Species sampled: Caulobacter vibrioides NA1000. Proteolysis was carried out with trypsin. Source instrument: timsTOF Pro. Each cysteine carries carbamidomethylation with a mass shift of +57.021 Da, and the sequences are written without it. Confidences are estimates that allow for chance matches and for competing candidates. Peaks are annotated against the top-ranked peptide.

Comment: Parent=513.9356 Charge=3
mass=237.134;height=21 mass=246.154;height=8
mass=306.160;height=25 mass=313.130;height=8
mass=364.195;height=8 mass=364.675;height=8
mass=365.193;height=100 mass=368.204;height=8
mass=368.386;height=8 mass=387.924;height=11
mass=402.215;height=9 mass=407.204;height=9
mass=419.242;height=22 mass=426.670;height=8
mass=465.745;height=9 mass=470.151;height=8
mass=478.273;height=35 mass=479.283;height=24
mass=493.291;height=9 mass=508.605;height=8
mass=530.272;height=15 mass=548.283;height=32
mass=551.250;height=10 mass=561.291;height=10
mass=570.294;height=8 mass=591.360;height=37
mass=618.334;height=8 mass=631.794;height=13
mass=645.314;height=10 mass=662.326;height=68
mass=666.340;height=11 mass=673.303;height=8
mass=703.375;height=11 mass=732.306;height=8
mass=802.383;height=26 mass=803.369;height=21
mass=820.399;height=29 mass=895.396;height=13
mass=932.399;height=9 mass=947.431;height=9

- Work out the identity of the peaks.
  237.134 b2; 306.160 y2; 365.193 b3; 402.215 y3-NH3; 419.242 y3; 478.273 b4; 530.272 y4-H2O; 548.283 y4; 561.291 b10++; 591.360 b5; 662.326 y5; 703.375 b6-NH3; 802.383 y7-H2O; 803.369 y7-NH3; 820.399 y7; 932.399 y8-NH3

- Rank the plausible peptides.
  VHQILEGTNEIMR
Confidence: very high, 99%

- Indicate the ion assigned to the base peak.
  The ion at m/z 365.193 is b3, corresponding to the first 3 residues (VHQ), charge 1+.

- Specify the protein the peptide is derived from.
  Acyl-CoA dehydrogenase, short-chain specific (CCNA_01412, A0A0H3C6G8), residues 359 to 371.

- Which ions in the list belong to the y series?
  y2, y3, y4, y5 and y7.